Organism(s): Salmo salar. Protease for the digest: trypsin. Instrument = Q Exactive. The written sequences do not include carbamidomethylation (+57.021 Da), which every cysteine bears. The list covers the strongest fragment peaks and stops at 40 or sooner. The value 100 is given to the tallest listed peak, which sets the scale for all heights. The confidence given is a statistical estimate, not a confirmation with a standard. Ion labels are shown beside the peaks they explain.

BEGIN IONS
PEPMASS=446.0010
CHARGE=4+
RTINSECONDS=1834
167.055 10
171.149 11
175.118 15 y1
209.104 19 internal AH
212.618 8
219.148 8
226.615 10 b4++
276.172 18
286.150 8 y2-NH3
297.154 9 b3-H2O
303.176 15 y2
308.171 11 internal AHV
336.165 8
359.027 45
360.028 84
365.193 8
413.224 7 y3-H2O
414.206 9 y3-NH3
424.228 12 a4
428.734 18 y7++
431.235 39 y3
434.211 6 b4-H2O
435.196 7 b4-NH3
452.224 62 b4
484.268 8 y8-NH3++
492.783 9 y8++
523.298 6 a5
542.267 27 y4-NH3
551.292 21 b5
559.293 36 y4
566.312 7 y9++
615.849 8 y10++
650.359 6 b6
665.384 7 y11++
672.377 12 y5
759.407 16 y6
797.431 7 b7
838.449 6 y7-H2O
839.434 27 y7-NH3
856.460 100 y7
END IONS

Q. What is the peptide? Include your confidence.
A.
* DKAHVVFKPSLQQQR	99%